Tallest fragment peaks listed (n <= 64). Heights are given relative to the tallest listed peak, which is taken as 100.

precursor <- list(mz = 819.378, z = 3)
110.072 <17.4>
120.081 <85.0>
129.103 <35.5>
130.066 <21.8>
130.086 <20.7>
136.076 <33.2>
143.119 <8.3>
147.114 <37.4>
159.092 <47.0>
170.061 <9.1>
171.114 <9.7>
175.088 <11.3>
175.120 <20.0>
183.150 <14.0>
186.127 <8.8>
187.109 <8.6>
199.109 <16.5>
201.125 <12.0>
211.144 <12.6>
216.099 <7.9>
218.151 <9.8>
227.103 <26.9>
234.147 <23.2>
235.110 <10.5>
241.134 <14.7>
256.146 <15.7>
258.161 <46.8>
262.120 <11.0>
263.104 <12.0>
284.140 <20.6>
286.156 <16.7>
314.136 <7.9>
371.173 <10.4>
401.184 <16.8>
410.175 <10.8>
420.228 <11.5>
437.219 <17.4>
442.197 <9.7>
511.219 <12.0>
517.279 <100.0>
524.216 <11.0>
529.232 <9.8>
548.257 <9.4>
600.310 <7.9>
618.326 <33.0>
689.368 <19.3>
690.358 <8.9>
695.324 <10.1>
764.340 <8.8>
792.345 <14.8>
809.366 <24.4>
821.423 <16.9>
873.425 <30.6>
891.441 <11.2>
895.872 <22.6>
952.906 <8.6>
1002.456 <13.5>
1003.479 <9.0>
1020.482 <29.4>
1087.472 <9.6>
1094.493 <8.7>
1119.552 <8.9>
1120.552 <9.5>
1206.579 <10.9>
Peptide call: WVDFFNPESQSVEW[Oxidation]ATPWSK
Match probability: 90%
Modified residues: oxidation on W14 | Theoretical neutral mass: 2455.1121 Da | Backbone bonds with an ion: 15 of 19 | Measured neutral mass: 2455.112 Da | Residues the ladder does not order: W1-V2, P7-Q10
Ions assigned: 147.114 y1, 234.147 y2, 420.228 y3, 517.279 y4, 618.326 y5, 689.368 y6, 891.441 y7, 1020.482 y8, 1119.552 y9, 1206.579 y10, 286.156 b2, 401.184 b3, 548.257 b4, 695.324 b5, 809.366 b6, 129.103 y1-H2O, 130.086 y1-NH3, 600.310 y5-H2O, 873.425 y7-H2O, 437.219 y7-H2O(2+), 792.345 b6-NH3, 258.161 a2, 171.114 internal-TP-CO, 187.109 internal-SV, 199.109 internal-TP, 216.099 internal-SQ, 227.103 internal-PE, 235.110 internal-DF-CO, 256.146 internal-PW-CO, 262.120 internal-FN, 263.104 internal-DF, 284.140 internal-PW, 314.136 internal-PES, 371.173 internal-PWS, 410.175 internal-DFF, 442.197 internal-PESQ, 524.216 internal-DFFN, 529.232 internal-PESQS, 120.081 imm F, 159.092 imm W, 1120.552 y9 13C

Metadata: Protease for the digest: trypsin. Note that fragmentation was by HCD.